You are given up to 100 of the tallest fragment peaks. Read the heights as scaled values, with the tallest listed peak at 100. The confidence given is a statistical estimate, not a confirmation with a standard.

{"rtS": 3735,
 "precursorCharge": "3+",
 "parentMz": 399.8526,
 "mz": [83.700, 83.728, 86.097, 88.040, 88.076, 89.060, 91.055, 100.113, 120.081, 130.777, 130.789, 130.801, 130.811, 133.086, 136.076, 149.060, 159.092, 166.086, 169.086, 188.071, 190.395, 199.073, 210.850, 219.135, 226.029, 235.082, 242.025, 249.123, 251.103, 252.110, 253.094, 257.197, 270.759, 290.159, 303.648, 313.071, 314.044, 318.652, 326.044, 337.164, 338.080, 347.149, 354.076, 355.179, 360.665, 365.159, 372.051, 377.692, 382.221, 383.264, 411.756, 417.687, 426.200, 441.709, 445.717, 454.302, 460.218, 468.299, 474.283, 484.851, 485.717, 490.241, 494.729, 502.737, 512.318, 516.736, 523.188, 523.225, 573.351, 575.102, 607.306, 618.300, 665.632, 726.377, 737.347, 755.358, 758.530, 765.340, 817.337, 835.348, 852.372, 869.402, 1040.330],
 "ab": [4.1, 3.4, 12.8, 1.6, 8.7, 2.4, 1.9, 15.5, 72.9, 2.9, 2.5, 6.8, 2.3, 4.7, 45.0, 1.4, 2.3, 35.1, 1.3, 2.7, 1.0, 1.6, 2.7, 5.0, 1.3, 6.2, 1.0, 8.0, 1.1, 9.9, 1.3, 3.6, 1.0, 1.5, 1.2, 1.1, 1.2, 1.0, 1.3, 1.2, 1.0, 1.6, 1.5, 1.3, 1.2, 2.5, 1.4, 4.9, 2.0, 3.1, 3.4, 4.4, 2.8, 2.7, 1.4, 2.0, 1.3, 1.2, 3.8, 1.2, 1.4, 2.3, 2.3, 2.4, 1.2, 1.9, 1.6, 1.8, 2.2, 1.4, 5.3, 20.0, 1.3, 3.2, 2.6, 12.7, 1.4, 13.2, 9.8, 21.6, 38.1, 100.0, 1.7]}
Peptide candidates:
1. NHQRAFDYF, probability 99%
Mods: none | Formula: C55H72N16O15 | Theoretical neutral mass: 1196.5363 Da | Mass error: -0.3 ppm | Bonds covered: 5 of 8 | Source protein: Protein sel-1 homolog 1 (SEL1L, Q9UBV2) | Protein's organism: Homo sapiens | Observed mass: 1196.536 Da | Order not fixed by the main ion series: N1-H2, Q3-A5
Peak identities:
166.086 y1
252.110 b2
607.306 b5
377.692 b6²⁺
869.402 b7
516.736 b8²⁺
235.082 b2-NH3
737.347 b6-NH3
852.372 b7-NH3
426.200 b7-H2O²⁺
490.241 int RAFD
88.040 imm D
120.081 imm F
136.076 imm Y

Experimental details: This one is from Homo sapiens. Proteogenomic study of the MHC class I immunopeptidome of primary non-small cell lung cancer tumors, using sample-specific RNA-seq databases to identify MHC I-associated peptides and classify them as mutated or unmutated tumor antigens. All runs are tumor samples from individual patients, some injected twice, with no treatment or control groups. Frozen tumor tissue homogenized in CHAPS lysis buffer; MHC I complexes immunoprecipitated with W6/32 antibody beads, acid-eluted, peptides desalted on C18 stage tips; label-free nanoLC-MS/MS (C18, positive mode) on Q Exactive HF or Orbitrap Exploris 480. Prep note: protease digestion skipped.